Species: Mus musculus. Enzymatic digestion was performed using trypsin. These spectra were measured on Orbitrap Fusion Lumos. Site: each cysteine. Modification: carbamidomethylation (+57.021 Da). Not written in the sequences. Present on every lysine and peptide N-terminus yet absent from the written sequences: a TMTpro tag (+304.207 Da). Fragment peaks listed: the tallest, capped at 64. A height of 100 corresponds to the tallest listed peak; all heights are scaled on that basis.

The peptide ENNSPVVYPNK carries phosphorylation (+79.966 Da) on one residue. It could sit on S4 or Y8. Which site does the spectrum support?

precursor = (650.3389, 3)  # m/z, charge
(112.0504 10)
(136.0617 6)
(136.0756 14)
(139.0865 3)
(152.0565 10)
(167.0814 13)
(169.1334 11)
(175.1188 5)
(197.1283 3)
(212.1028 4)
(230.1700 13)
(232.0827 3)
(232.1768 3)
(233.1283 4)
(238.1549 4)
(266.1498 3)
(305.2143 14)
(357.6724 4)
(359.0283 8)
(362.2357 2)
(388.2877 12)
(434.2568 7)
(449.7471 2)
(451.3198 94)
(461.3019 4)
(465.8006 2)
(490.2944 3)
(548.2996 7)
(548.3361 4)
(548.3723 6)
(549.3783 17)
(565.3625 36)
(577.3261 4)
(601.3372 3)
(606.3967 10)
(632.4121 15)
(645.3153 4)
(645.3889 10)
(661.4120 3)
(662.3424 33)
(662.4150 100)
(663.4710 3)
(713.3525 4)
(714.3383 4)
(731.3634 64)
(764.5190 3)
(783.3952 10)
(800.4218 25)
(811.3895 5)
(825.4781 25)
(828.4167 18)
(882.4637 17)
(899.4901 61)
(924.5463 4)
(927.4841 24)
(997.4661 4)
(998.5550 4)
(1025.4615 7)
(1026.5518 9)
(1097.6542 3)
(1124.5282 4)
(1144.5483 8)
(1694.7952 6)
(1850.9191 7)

The modification is located at S4, i.e. ENNS[Phospho]PVVYPNK. y4+ at 825.4781, b6+ at 1025.4615 and b7+ at 1124.5282 can be matched with the modification on S4, but not with it on Y8.

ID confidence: very high, 99%
Explained peaks: 662.4150: y3+, 451.3198: y1+, 731.3634: b4-H3PO4+, 565.3625: y2+, 662.3424: b3+, 825.4781: y4+, 927.4841: b6-H3PO4+, 828.4167: b5-H3PO4+, 305.2143: intact tag, 136.0756: immonium Y, 169.1334: internal-PV-CO, 645.3889: y3-NH3+, 1026.5518: b7-H3PO4+, 434.2568: b1+, 548.2996: b2+, 1025.4615: b6+, 1124.5282: b7+, 548.3361: y2-NH3+, 645.3153: b3-NH3+, 212.1028: internal-PN, 997.4661: a6+, 924.5463: y5+, 197.1283: internal-PV